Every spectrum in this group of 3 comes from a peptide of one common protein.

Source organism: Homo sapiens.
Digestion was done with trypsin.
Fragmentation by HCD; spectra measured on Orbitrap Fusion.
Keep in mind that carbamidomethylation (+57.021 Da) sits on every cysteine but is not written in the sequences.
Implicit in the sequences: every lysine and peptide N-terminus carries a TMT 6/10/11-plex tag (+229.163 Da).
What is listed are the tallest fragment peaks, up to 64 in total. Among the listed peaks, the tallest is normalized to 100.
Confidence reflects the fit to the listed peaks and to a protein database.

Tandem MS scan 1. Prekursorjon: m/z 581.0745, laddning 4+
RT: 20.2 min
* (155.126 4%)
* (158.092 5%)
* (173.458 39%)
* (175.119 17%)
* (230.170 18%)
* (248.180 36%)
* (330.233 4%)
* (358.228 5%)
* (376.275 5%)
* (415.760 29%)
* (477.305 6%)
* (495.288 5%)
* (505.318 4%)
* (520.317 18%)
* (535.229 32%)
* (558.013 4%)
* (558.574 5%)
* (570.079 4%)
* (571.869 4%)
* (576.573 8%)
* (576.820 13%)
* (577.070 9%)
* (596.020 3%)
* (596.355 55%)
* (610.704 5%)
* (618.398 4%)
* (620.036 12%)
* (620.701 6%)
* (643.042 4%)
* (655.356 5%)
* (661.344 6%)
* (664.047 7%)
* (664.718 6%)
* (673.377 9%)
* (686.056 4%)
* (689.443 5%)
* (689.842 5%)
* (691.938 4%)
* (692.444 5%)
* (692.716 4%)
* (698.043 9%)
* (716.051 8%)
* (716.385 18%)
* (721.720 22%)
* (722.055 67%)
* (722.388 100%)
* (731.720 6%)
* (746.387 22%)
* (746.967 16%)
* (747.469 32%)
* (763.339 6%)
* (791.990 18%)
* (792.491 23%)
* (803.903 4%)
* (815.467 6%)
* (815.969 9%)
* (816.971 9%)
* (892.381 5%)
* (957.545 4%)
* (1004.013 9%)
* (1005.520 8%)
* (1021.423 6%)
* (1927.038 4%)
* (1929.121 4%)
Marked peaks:
- y1, 175.119
- y4, 535.229
- y6, 763.339
- y7, 892.381
- y8, 1021.423
- y9++, 689.842
- y10++, 746.387
- y11++, 803.903
- y12+++, 655.356
- b1, 358.228
- b3++, 415.760
- b6+++, 477.305
- b7+++, 520.317
- b8+++, 558.013
- b9+++, 596.355
- b10+++, 620.036
- b11+++, 673.377
- b12+++, 716.385
- y1-NH3, 158.092
- a1, 330.233
- parent-H2O++++, 576.573
- parent-NH3++++, 576.820
- whole tag, 230.170
- parent-NH3++++ M+1, 577.070
Leading candidate: QKDLKEELDACER
Est. probability: 99%
Next best: none

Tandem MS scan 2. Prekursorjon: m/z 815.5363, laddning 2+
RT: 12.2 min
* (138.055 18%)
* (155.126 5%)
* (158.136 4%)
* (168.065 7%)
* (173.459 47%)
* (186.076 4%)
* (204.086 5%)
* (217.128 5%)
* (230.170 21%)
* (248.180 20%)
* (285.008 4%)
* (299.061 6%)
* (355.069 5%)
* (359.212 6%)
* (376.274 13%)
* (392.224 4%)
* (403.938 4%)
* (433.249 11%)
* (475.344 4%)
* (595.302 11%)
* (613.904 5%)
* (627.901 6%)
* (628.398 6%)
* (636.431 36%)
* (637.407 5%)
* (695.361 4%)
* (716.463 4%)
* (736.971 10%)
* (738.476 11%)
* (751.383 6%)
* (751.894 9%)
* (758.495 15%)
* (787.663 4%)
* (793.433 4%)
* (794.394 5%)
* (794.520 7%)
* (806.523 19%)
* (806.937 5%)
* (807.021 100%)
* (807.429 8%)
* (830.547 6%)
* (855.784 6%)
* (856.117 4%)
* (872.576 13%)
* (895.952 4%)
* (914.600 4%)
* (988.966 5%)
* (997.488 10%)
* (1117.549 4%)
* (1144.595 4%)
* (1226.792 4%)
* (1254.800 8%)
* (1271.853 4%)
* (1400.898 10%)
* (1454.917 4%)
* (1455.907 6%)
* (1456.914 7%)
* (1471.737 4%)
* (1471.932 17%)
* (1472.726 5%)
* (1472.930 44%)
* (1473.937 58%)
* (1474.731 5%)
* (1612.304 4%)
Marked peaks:
- y1, 376.274
- y2, 475.344
- y5, 758.495
- y6, 914.600
- y7, 1271.853
- y7++, 636.431
- b1, 359.212
- b2, 716.463
- b3, 872.576
- b7, 1254.800
- b7++, 627.901
- a7, 1226.792
- parent-H2O++, 806.523
- parent-NH3++, 807.021
- whole tag, 230.170
- b7++ M+1, 628.398
Leading candidate: EKRPSVVK
Est. probability: 90%
Next best: none

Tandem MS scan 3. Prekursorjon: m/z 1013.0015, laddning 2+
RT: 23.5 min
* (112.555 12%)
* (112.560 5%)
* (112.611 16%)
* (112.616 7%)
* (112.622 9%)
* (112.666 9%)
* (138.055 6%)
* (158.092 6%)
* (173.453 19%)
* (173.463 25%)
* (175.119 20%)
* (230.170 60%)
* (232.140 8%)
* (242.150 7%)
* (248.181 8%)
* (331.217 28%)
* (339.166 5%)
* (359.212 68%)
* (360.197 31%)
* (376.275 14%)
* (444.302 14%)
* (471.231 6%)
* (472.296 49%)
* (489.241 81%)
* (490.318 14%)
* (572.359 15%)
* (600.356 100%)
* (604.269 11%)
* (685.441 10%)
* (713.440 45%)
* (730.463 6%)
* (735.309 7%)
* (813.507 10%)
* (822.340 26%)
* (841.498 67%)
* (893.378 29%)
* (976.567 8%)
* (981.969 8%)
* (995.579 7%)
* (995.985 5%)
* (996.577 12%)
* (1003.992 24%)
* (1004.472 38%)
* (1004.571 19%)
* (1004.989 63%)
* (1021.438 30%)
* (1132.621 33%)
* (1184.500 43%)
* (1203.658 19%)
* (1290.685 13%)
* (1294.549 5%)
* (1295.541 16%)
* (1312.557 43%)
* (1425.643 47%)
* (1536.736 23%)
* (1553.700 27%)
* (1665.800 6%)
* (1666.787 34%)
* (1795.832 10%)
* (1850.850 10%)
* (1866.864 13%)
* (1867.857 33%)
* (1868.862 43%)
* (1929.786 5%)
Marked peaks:
- y1, 175.119
- y2, 232.140
- y3, 360.197
- y4, 489.241
- y5, 604.269
- y6, 735.309
- y7, 822.340
- y8, 893.378
- y9, 1021.438
- y10, 1184.500
- y11, 1312.557
- y12, 1425.643
- y13, 1553.700
- y14, 1666.787
- b1, 359.212
- b2, 472.296
- b3, 600.356
- b4, 713.440
- b5, 841.498
- b7, 1132.621
- b8, 1203.658
- b9, 1290.685
- b12, 1665.800
- y1-NH3, 158.092
- y4-H2O, 471.231
- y11-H2O, 1294.549
- y11-NH3, 1295.541
- a1, 331.217
- a2, 444.302
- a3, 572.359
- a4, 685.441
- a5, 813.507
- parent-H2O++, 1003.992
- internal LQ, 242.150
- whole tag, 230.170
Leading candidate: ELQLQYQASMDEQGR
Est. probability: 99%
Next best: none

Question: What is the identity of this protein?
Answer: Coiled-coil domain-containing protein 136 (CCDC136, Q96JN2).

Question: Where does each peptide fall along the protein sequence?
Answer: QKDLKEELDACER (888-900), ELQLQYQASMDEQGR (931-945), EKRPSVVK (969-976).

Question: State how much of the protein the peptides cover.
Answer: Sequence coverage: 36/1154 residues, 3%.